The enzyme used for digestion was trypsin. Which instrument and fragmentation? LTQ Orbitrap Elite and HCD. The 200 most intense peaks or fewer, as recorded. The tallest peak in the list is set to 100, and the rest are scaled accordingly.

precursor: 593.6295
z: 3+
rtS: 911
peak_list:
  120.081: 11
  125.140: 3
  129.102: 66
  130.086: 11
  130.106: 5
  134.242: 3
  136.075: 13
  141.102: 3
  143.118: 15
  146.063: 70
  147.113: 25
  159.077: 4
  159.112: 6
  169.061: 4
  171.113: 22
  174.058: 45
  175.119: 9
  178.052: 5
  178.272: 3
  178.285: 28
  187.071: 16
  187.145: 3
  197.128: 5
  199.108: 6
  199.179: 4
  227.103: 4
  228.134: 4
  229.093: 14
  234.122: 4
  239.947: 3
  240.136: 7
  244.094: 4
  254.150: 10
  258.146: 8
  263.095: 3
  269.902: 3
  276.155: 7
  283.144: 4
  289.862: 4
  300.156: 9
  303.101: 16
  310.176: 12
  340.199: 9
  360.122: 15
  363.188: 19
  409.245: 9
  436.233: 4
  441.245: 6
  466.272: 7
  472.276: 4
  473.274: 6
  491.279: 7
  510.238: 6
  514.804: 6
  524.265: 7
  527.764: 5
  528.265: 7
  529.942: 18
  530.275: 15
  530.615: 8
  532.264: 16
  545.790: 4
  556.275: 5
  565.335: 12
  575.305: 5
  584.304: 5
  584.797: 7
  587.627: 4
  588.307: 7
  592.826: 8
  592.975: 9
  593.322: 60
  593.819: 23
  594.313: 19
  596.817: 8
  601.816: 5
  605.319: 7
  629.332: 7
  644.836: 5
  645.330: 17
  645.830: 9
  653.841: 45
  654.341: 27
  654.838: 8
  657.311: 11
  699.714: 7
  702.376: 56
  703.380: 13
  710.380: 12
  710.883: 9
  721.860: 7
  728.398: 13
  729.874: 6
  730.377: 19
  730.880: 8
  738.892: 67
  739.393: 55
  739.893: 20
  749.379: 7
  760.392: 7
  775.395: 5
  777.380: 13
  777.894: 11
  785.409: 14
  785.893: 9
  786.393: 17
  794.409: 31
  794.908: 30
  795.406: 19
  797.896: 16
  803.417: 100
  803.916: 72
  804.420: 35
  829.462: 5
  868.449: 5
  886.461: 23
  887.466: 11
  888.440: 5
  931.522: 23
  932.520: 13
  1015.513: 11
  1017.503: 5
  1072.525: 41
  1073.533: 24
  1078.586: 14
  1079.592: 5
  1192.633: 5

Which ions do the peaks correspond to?
- 147.113: y1+
- 276.155: y2+
- 363.188: y3+
- 491.279: y4+
- 605.319: y5+
- 702.376: y6+
- 803.417: y7+
- 931.522: y8+
- 1078.586: y9+
- 1192.633: y10+
- 596.817: y10++
- 653.841: y11++
- 710.380: y12++
- 738.892: y13++
- 174.058: b1+
- 303.101: b2+
- 360.122: b3+
- 129.102: y1-H2O+
- 130.086: y1-NH3+
- 258.146: y2-H2O+
- 473.274: y4-H2O+
- 785.409: y7-H2O+
- 786.393: y7-NH3+
- 644.836: y11-H2O++
- 645.330: y11-NH3++
- 730.377: y13-NH3++
- 794.409: y14-H2O++
- 146.063: a1+
- 587.627: precursor-H2O+++
- 143.118: internal GI-CO
- 159.077: internal EG-CO
- 169.061: internal EG-H2O
- 171.113: internal GI
- 187.071: internal EG
- 199.108: internal TP
- 228.134: internal IN
- 229.093: internal NN
- 300.156: internal EGI
- 340.199: internal PNK
- 441.245: internal KTPN
- 556.275: internal PNKSE
- 120.081: imm(F)
- 130.106: y1-H2O+ 13C
- 645.830: y11-NH3++ 13C
- 654.341: y11++ 13C
- 654.838: y11++ 13C2
- 703.380: y6+ 13C
- 710.883: y12++ 13C
- 730.880: y13-NH3++ 13C
- 739.393: y13++ 13C
- 739.893: y13++ 13C2
- 794.908: y14-H2O++ 13C
- 795.406: y14-H2O++ 13C2
- 804.420: y7+ 13C
- 932.520: y8+ 13C
- 1079.592: y9+ 13C

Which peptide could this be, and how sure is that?
  [+42.0106]-MEGINNFKTPNKSEK 0.99

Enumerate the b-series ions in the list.
b1, b2 and b3.